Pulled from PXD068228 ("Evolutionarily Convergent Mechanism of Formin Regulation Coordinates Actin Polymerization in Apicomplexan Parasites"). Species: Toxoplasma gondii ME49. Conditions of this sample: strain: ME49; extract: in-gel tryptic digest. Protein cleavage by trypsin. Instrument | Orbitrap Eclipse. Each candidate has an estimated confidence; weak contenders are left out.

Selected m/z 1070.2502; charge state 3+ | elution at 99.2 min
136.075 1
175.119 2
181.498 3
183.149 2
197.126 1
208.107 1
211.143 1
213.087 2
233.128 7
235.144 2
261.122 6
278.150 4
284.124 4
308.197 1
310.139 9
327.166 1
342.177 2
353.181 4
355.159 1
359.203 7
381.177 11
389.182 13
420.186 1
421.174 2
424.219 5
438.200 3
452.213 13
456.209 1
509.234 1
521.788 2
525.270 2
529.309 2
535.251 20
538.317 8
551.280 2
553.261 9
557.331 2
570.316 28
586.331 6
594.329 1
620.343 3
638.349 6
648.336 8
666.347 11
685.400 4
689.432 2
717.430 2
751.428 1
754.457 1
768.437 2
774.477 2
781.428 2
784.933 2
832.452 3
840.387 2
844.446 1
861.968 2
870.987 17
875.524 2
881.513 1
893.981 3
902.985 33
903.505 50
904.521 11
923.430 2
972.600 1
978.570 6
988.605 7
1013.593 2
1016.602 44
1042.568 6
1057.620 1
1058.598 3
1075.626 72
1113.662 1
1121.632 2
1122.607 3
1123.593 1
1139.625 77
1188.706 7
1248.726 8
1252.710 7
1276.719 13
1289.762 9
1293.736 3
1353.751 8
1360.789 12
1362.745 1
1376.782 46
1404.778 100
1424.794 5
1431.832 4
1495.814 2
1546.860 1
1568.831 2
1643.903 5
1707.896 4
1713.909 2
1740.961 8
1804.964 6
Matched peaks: [(175.12, "y1 +R"), (359.20, "y3 +PS"), (529.31, "y5 +GL"), (586.33, "y6 +G"), (685.40, "y7 +V"), (1042.57, "y10 +PLM[+15.9949]"), (521.79, "y10²⁺"), (1139.63, "y11 +P"), (570.32, "y11²⁺"), (1252.71, "y12 +L"), (1353.75, "y13 +T"), (1424.79, "y14 +A"), (1707.90, "y17 +PDA"), (1804.96, "y18 +P"), (902.99, "y18²⁺"), (774.48, "b6"), (1016.60, "b8 +EI"), (1113.66, "b9 +P"), (557.33, "b9²⁺"), (1276.72, "b10 +Y"), (1404.78, "b11 +Q"), (1713.91, "b14 +PPD"), (342.18, "y3-NH3"), (768.44, "y8-CH4SO"), (978.57, "y10-CH4SO"), (1075.63, "y11-CH4SO"), (1122.61, "y11-NH3"), (538.32, "y11-CH4SO²⁺"), (1188.71, "y12-CH4SO"), (1289.76, "y13-CH4SO"), (1360.79, "y14-CH4SO"), (1431.83, "y15-CH4SO"), (1546.86, "y16-CH4SO"), (1643.90, "y17-CH4SO"), (1740.96, "y18-CH4SO"), (870.99, "y18-CH4SO²⁺"), (893.98, "y18-H2O²⁺"), (235.14, "a2"), (988.61, "a8"), (1248.73, "a10"), (1376.78, "a11"), (183.15, "int IP-CO"), (211.14, "int IP"), (213.09, "int PD"), (233.13, "int PY-CO"), (261.12, "int PY"), (284.12, "int PDA"), (308.20, "int LPP"), (310.14, "int PPD"), (355.16, "int PDAA"), (381.18, "int PPDA"), (389.18, "int PYQ"), (438.20, "int QPPD"), (452.21, "int PPDAA"), (456.21, "int PDAAT"), (553.26, "int PPDAAT"), (136.08, "Imm-Y")]
Putative IDs: {"YVEK[+42.0470]VIEIPYQPPDAATLPPLM[+15.9949]VGGLPSR": "80%"}
Measured neutral mass: 3207.729 Da